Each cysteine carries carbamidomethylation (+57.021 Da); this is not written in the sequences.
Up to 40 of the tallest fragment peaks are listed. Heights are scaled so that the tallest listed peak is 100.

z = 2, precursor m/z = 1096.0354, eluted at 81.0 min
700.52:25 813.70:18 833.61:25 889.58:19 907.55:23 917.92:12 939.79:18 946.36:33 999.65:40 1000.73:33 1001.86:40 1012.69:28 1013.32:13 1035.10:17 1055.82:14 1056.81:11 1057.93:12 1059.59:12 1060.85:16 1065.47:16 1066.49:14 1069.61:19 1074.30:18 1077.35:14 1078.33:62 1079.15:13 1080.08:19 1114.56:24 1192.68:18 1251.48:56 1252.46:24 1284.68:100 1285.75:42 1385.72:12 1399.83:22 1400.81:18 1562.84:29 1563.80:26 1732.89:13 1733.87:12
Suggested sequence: ATQGTGLYDGLDWLSHELSK (0.99)
Elemental formula: C97H147N25O33; Mass error: -1.4 ppm; Backbone bonds with an ion: 11 of 19; Species: Mus musculus; Precursor neutral mass: 2190.056 Da; Peptide ends: one end was not made by the enzyme
Interpreted peaks: 700.52 -> y6, 813.70 -> y7, 889.58 -> b9-H2O, 907.55 -> b9, 917.92 -> y16²⁺, 946.36 -> y17²⁺, 999.65 -> y8, 1059.59 -> b11-H2O, 1060.85 -> y19²⁺, 1114.56 -> y9, 1192.68 -> b12, 1284.68 -> y11, 1285.75 -> y11 iso1, 1399.83 -> y12, 1400.81 -> y12 iso1, 1562.84 -> y13, 1563.80 -> y13 iso1, 1732.89 -> y15, 1733.87 -> y15 iso1

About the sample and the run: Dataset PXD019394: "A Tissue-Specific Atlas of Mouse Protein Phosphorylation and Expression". Organism of origin: Mus musculus. Recorded for this sample: run type: fraction series; material: brain; extract: whole proteome, in-gel tryptic digest; fraction: 11. The digestion used trypsin. The measurements used LTQ Orbitrap as the mass spectrometer and CID for fragmentation. MS2 resolution: low (0.5 m/z tolerance).